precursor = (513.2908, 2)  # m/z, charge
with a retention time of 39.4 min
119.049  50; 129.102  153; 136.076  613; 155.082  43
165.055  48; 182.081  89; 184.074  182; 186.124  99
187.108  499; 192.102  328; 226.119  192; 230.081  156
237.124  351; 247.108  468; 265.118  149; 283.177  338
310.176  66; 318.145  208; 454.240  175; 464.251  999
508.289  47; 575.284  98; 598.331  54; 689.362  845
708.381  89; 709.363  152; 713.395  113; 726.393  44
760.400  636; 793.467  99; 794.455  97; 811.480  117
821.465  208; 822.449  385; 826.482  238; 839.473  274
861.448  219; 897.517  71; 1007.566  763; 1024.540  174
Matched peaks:
y2 187.108
y6 713.395
y7 826.482
y8 897.517
b5 598.331
b6 726.393
b7 839.473
b6-H2O 708.381
b6-NH3 709.363
b7-H2O 821.465
b7-NH3 822.449
a7 811.480
Proposed peptide: QAIERQLPA (99%)
Theoretical neutral mass: 1024.5665 Da
Share of listed intensity explained: 23%
Backbone bonds with an ion: 6 of 8
Protein match: Nischarin (NISCH, Q9Y2I1)
Location: 612-620
Species: Homo sapiens
Neutral mass: 1024.567 Da
Order not fixed by the main ion series: E4-R5, P8-A9
Likely co-fragmented peptide: YTAPQPGKY (2+, m/z 512.76): y1 182.081, b2 265.118, y2 310.176, y4 464.251, y6 689.362, y7 760.400, y8 861.448

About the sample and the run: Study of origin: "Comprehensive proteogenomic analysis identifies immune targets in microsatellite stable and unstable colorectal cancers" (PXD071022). This sample is of Homo sapiens origin. Recorded for this sample: material: primary tumor tissue (colon); clinical group: colorectal adenocarcinoma; extract: HLA class I peptides (W6/32 immunoprecipitation). Undigested sample; no protease applied. Data were collected on Orbitrap Ascend.